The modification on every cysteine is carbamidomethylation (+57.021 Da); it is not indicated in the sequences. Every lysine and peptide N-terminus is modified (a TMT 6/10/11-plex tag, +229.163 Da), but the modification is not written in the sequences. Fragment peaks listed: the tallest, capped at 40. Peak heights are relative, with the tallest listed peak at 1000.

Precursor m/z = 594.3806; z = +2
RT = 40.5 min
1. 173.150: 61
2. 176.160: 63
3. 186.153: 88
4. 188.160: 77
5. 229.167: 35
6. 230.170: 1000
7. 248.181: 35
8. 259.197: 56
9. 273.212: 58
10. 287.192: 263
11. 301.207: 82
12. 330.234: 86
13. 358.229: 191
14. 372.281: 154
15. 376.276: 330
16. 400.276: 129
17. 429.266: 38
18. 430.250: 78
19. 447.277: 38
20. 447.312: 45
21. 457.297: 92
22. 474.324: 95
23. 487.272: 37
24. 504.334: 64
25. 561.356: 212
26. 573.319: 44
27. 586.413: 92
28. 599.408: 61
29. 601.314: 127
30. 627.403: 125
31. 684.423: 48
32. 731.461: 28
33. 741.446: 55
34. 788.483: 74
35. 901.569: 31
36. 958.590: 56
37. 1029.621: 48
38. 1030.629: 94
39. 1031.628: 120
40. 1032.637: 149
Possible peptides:
- AVGGIGAGK [probable, 85%]
- AVGGIGGAK [outside chance, 15%]
Chemical formula: C47[13C]8H96N12[15N]2O14 | Calculated mass: 1186.7440 Da | Precursor error: +2.3 ppm | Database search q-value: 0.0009 | Order taken from the database: G4-I5, A7-G8
Fragment ions for the leading candidate:
1. 173.150: 61 [?]
2. 176.160: 63 [?]
3. 186.153: 88 [?]
4. 188.160: 77 [?]
5. 229.167: 35 [?]
6. 230.170: 1000 [whole tag]
7. 248.181: 35 [?]
8. 259.197: 56 [?]
9. 273.212: 58 [a1]
10. 287.192: 263 [?]
11. 301.207: 82 [b1]
12. 330.234: 86 [?]
13. 358.229: 191 [?]
14. 372.281: 154 [a2]
15. 376.276: 330 [y1]
16. 400.276: 129 [b2]
17. 429.266: 38 [?]
18. 430.250: 78 [?]
19. 447.277: 38 [?]
20. 447.312: 45 [?]
21. 457.297: 92 [b3]
22. 474.324: 95 [?]
23. 487.272: 37 [?]
24. 504.334: 64 [y3]
25. 561.356: 212 [y4]
26. 573.319: 44 [?]
27. 586.413: 92 [?]
28. 599.408: 61 [a5]
29. 601.314: 127 [?]
30. 627.403: 125 [b5]
31. 684.423: 48 [b6]
32. 731.461: 28 [y6]
33. 741.446: 55 [?]
34. 788.483: 74 [y7]
35. 901.569: 31 [?]
36. 958.590: 56 [?]
37. 1029.621: 48 [?]
38. 1030.629: 94 [?]
39. 1031.628: 120 [?]
40. 1032.637: 149 [?]

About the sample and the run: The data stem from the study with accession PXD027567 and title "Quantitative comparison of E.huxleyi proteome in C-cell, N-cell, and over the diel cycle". Biological source: Emiliania huxleyi. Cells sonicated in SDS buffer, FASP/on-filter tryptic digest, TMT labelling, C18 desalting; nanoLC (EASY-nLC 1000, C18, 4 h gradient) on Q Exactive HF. Proteins were proteolysed with trypsin. Tandem mass spectra were obtained on Q Exactive HF by means of HCD fragmentation.